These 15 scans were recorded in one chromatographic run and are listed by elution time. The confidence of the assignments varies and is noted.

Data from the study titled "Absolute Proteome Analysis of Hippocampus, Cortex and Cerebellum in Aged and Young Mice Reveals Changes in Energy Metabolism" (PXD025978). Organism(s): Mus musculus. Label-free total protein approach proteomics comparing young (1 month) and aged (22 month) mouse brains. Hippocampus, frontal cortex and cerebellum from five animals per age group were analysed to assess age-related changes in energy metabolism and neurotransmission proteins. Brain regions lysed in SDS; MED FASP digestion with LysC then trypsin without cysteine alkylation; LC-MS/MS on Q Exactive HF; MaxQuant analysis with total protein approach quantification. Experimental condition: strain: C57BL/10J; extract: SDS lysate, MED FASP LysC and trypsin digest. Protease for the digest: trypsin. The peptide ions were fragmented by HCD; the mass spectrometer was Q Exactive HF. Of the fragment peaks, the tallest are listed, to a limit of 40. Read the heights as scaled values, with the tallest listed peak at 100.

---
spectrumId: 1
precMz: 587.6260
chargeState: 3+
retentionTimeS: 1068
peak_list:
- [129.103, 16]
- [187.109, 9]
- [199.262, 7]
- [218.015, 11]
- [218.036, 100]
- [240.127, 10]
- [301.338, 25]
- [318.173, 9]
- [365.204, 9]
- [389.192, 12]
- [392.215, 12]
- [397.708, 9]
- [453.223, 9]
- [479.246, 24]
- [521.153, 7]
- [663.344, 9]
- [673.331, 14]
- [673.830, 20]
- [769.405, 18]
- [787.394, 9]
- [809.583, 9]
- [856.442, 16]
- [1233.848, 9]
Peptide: ARHNPSNQSYTLSGTK
Posterior probability: 0.90
Runners-up: none found
Mods: none; Share of listed intensity explained: 34%; Measured neutral mass: 1759.856 Da
What each peak is: y4 392.22; y7 769.41; y8 856.44; b3 365.20; b4 479.25; b4(2+) 240.13; b7(2+) 389.19; b8(2+) 453.22; y1-18 129.10

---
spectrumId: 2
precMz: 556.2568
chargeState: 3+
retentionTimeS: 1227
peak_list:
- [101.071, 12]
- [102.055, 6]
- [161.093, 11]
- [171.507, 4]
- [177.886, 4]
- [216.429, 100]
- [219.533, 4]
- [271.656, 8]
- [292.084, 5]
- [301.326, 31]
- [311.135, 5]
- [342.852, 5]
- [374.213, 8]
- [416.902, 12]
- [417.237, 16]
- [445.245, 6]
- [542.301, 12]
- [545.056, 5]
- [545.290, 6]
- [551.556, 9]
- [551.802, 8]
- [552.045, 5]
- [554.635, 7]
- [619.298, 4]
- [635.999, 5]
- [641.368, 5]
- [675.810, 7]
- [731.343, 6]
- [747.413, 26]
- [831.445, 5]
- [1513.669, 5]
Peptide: TSQSEEEEPPRSYK
Posterior probability: 0.60
Runners-up: none found
Measured neutral mass: 1665.749 Da
What each peak is: y6 747.41; y6(2+) 374.21; y11(2+) 675.81; a2 161.09; imm(Q) 101.07; imm(E) 102.06

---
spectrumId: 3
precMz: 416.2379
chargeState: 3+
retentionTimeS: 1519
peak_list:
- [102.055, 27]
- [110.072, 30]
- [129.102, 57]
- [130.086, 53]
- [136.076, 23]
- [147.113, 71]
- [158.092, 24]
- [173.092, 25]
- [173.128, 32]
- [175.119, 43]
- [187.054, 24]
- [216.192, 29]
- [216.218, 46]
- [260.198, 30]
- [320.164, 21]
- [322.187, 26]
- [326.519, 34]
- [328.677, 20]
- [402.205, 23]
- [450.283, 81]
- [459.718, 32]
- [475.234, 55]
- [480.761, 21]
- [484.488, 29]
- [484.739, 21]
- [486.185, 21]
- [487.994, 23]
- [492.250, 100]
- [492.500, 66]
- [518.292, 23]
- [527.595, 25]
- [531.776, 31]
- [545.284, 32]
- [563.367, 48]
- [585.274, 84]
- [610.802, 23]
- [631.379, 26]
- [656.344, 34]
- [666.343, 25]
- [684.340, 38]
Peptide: ADRAGNVIFRK
Posterior probability: 0.90
Runners-up: none found
Mods: none; Share of listed intensity explained: 32%; Measured neutral mass: 1245.692 Da
What each peak is: y1 147.11; y3 450.28; y4 563.37; b6 585.27; b7 684.34; y1-18 129.10; y1-17 130.09; a7 656.34

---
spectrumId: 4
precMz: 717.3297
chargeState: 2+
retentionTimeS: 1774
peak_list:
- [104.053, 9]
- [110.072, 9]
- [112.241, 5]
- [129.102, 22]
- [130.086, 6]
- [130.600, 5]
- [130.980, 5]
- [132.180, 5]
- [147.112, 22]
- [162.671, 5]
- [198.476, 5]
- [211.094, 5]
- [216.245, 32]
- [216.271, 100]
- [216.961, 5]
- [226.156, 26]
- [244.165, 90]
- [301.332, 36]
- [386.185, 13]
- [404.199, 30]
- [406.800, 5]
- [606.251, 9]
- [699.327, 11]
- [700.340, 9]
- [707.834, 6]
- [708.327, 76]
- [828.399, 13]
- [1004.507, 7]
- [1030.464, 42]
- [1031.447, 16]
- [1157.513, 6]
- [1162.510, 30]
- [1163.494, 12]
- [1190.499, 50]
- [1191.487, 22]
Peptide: MPRGGSLESDGCPK
Posterior probability: 0.90
Runners-up: none found
Mods: none; Share of listed intensity explained: 57%; Measured neutral mass: 1432.645 Da
What each peak is: y1 147.11; y2 244.17; y4 404.20; y6 606.25; b8 828.40; b10 1030.46; b12 1190.50; y1-18 129.10; y1-17 130.09; y2-18 226.16; y4-18 386.19; y11-18 1031.45; b2-18 211.09; precursor-18(2+) 708.33; imm(M) 104.05

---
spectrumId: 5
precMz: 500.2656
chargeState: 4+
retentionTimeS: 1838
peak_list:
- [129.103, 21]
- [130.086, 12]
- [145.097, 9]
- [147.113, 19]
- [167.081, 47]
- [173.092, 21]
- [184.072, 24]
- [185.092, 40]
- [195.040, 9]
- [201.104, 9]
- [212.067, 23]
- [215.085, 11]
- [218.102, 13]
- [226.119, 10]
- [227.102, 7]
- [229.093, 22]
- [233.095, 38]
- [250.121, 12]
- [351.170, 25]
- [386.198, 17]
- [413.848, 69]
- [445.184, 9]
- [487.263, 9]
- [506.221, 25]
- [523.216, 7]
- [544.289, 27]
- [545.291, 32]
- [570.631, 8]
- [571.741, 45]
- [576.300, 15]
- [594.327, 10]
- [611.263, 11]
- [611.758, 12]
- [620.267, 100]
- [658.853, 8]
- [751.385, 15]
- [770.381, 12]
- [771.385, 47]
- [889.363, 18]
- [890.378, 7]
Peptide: TAVPQGQETLSRAPDGRSK
Posterior probability: 0.90
Runners-up: none found
Mods: none; Share of listed intensity explained: 19%; Measured neutral mass: 1997.033 Da
What each peak is: y1 147.11; y9(2+) 487.26; y11(2+) 594.33; y12(2+) 658.85; y14(2+) 751.39; y16(3+) 576.30; b2 173.09; y1-18 129.10; y1-17 130.09; y5-18 544.29; a2 145.10

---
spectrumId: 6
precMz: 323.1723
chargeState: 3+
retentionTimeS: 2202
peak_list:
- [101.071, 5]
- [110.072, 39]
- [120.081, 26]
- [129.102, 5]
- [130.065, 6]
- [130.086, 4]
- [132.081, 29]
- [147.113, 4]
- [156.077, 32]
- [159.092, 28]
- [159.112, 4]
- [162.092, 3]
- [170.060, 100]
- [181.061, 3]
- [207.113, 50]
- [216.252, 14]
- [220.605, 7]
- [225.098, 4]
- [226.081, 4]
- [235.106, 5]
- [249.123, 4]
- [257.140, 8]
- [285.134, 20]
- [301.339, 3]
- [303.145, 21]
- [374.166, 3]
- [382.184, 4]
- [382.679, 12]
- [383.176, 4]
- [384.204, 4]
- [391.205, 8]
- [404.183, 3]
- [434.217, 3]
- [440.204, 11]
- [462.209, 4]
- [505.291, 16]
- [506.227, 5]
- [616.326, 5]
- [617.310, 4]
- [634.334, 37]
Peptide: VSFECRVK
Posterior probability: 0.99
Runners-up: none found
Mods: none; Share of listed intensity explained: 21%; Measured neutral mass: 966.495 Da
What each peak is: y1 147.11; y4 505.29; y5 634.33; y6(2+) 391.21; y1-18 129.10; y1-17 130.09; y5-18 616.33; y5-17 617.31; a2 159.11; imm(F) 120.08

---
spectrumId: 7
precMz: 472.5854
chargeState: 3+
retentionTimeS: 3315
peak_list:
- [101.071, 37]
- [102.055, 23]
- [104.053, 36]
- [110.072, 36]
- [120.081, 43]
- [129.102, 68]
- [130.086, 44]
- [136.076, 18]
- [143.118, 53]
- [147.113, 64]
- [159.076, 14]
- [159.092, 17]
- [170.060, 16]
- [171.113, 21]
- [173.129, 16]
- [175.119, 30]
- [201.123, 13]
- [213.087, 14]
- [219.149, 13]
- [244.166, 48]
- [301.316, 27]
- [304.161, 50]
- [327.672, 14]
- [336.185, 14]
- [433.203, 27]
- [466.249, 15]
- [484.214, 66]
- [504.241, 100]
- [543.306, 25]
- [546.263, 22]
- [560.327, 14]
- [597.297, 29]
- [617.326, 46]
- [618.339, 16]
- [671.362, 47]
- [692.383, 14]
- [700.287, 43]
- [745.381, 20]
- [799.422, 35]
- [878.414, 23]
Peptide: WRSLQQLAEER
Posterior probability: 0.99
Runners-up: none found
Mods: none; Share of listed intensity explained: 38%; Measured neutral mass: 1414.734 Da
What each peak is: y1 175.12; y2 304.16; y3 433.20; y4 504.24; y5 617.33; y6 745.38; b4 543.31; b5 671.36; b5(2+) 336.19; b6 799.42; b5-17(2+) 327.67; imm(Q) 101.07; imm(E) 102.06; imm(W) 159.09

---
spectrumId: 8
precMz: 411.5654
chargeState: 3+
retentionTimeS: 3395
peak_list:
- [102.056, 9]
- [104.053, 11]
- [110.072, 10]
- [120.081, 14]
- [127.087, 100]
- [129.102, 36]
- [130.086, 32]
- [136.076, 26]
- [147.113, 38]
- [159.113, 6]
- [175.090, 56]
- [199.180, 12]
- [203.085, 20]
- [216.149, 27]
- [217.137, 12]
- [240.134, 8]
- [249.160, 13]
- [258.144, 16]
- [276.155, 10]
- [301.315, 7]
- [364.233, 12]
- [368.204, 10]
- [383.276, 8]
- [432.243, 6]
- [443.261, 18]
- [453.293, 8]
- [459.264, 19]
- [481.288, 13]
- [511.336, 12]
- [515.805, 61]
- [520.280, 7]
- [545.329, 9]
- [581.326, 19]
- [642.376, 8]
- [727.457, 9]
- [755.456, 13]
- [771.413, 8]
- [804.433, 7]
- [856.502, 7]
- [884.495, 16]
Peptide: AMLLRQPFEK
Posterior probability: 0.99
Runners-up: none found
Mods: none; Share of listed intensity explained: 51%; Measured neutral mass: 1231.674 Da
What each peak is: y1 147.11; y2 276.16; y4 520.28; y6 804.43; y7(2+) 459.26; y8(2+) 515.81; y9(2+) 581.33; b2 203.09; y1-18 129.10; y1-17 130.09; y2-18 258.14; a2 175.09; int(LLR) 383.28; int(LLRQ) 511.34; imm(E) 102.06; imm(M) 104.05; imm(F) 120.08

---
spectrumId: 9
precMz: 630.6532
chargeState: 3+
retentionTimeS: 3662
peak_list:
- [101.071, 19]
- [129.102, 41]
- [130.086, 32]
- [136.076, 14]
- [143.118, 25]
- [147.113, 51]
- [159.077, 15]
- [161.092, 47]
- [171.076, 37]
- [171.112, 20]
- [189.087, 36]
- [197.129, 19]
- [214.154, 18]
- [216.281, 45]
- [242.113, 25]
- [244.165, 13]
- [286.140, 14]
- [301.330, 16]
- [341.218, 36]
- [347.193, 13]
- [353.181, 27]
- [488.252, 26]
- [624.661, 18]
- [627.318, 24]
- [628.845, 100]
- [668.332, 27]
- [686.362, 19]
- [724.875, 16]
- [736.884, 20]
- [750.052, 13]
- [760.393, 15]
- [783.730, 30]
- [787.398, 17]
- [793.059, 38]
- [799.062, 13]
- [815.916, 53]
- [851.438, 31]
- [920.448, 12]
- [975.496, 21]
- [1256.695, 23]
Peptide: TSAGTTDPEEATRLLAEK
Posterior probability: 0.90
Runners-up: none found
Mods: none; Share of listed intensity explained: 50%; Measured neutral mass: 1888.938 Da
What each peak is: y1 147.11; y3 347.19; y11 1256.70; y11(2+) 628.85; y12(2+) 686.36; y13(2+) 736.88; y15(2+) 815.92; y16(2+) 851.44; b2 189.09; y1-18 129.10; y1-17 130.09; b2-18 171.08; b3-18 242.11; a2 161.09; int(SA) 159.08

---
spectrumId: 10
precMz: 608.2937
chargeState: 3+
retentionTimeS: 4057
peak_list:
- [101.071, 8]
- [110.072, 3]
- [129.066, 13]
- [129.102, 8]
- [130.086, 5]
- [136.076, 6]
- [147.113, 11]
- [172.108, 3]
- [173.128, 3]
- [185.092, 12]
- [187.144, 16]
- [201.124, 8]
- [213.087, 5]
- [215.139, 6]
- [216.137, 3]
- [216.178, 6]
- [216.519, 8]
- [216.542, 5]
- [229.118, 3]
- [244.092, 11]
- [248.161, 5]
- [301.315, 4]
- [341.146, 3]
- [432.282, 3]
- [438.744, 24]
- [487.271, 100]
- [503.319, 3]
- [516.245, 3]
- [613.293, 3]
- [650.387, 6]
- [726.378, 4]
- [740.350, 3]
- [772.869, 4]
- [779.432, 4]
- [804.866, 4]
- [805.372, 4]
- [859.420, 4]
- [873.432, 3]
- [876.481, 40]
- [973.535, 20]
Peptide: TLEIEACRGM[Oxidation]NEALEK
Posterior probability: 0.60
Runners-up: none found
Measured neutral mass: 1821.859 Da
What each peak is: y1 147.11; y13(2+) 740.35; y14(2+) 804.87; b2 215.14; y1-18 129.10; y1-17 130.09; y14-64(2+) 772.87; a2 187.14; y14(2+) isotope 805.37
Further peaks fit a co-eluting peptide: GADPPEFAALTK (2+, m/z 608.81): b2 129.07; b3 244.09; y2 248.16; b4 341.15; y4 432.28; y5 503.32; y6 650.39; y7 779.43; y8 876.48; y9 973.54

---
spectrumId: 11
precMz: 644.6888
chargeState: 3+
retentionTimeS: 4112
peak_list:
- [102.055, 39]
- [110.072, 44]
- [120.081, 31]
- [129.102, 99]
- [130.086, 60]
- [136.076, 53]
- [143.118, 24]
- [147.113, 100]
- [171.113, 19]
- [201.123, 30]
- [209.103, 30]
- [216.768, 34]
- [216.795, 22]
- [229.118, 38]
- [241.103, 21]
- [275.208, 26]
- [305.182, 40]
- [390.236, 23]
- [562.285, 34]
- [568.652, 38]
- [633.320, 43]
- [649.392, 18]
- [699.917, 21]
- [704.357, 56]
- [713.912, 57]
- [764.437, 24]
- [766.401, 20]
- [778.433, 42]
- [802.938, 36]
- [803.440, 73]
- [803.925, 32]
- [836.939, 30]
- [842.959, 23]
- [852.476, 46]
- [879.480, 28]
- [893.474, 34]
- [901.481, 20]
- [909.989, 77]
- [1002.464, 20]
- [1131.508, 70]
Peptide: IDVFEREEVGGRLATLK
Posterior probability: 0.90
Runners-up: none found
Mods: none; Share of listed intensity explained: 43%; Measured neutral mass: 1931.045 Da
What each peak is: y1 147.11; y14(2+) 802.94; y15(2+) 852.48; y15(3+) 568.65; y16(2+) 909.99; b2 229.12; b15(2+) 836.94; b16(2+) 893.47; y1-18 129.10; y1-17 130.09; y16-17(2+) 901.48; a2 201.12; imm(E) 102.06; imm(F) 120.08
Further peaks fit a co-eluting peptide: GDYYRYLAEVAAGDDKK (3+, m/z 645.31): y2 275.21; y3 390.24; y5 562.29; y6 633.32; y7 704.36; b8 1002.46; b9 1131.51

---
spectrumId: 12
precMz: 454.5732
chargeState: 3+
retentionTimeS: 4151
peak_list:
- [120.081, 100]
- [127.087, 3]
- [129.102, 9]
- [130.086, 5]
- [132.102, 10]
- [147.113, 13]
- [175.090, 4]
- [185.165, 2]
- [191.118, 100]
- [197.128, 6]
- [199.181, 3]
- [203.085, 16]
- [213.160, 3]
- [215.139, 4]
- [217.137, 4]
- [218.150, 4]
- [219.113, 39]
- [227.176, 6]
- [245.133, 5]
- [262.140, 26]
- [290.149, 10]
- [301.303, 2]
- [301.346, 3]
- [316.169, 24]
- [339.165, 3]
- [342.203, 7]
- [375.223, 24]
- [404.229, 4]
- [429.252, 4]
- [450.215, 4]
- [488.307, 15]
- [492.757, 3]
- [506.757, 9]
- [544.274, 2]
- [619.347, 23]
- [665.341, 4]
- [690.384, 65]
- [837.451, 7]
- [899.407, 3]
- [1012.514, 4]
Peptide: KPERSDDALFAL
Posterior probability: 0.90
Runners-up: none found
Mods: none; Share of listed intensity explained: 22%; Measured neutral mass: 1360.698 Da
What each peak is: y1 132.10; b8(2+) 450.22; b9 1012.51; b9(2+) 506.76; imm(F) 120.08
Further peaks fit a co-eluting peptide: AFAMIIDK (2+, m/z 454.75): y1 147.11; b2 219.11; y2 262.14; b3 290.15; y3 375.22; y4 488.31; y5 619.35; y6 690.38; y7 837.45

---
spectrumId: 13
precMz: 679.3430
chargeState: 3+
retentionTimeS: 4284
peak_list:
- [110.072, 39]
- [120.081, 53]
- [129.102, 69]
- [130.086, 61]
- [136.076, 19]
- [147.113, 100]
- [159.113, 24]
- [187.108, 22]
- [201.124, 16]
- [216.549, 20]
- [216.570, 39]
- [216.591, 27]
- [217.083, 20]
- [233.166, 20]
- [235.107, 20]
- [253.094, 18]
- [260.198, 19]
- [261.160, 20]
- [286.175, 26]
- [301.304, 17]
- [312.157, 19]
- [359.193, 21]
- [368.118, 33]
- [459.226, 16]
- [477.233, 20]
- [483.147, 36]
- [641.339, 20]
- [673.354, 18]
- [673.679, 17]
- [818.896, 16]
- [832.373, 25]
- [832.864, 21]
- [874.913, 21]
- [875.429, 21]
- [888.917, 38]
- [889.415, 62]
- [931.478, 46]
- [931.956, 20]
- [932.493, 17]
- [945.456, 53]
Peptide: DFERMPLSEASDRELLK
Posterior probability: 0.90
Runners-up: none found
Mods: none; Share of listed intensity explained: 42%; Measured neutral mass: 2035.007 Da
What each peak is: y1 147.11; y2 260.20; b7 889.42; b14(2+) 832.37; b15(2+) 888.92; b16(2+) 945.46; y1-18 129.10; y1-17 130.09; a2 235.11; imm(F) 120.08

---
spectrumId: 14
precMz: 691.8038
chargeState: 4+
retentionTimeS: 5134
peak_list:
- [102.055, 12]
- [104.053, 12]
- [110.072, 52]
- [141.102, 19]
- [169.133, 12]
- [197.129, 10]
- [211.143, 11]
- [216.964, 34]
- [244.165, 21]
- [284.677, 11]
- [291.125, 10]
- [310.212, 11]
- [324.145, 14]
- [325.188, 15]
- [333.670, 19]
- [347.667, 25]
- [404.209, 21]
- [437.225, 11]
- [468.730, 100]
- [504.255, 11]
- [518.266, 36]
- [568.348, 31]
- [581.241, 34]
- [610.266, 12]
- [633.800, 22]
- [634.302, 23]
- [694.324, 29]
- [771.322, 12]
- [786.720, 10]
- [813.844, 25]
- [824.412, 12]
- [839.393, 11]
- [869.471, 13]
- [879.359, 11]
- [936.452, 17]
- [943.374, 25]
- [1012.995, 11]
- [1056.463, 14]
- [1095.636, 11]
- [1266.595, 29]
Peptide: GRFMDGSPYAHMFEMPAGESSFANK
Posterior probability: 0.55
Runners-up: none found
Measured neutral mass: 2763.186 Da
What each peak is: y8 839.39; b11(2+) 610.27; b14(2+) 813.84; b15(2+) 879.36; b19(2+) 1056.46; imm(E) 102.06; imm(M) 104.05; imm(H) 110.07
Further peaks fit a co-eluting peptide: DGRDHIIEVVGSSMPLIGDHQDEDK (4+, m/z 691.33): b5 581.24; b6 694.32; y6 771.32; b8 936.45; y8 943.37; y11 1266.60

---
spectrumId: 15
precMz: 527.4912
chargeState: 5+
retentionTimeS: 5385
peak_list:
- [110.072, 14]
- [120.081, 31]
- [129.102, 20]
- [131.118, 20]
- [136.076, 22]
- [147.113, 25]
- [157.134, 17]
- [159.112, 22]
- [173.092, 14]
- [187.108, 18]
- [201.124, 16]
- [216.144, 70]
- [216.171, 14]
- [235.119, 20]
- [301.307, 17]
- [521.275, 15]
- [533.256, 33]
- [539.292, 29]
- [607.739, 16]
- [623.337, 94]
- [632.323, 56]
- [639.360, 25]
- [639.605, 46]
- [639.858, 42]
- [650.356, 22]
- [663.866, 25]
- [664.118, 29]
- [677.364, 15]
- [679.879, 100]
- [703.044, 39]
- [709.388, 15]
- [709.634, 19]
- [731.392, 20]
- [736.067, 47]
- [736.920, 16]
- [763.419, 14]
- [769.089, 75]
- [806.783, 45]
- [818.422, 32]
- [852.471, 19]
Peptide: AVDHINSRIAPALISSGISVVEQEK
Posterior probability: 0.90
Runners-up: none found
Mods: none; Share of listed intensity explained: 34%; Measured neutral mass: 2632.420 Da
What each peak is: y1 147.11; y4 533.26; y5 632.32; y6 731.39; y7 818.42; b10(2+) 539.29; b12(2+) 623.34; b13(2+) 679.88; y1-18 129.10; imm(H) 110.07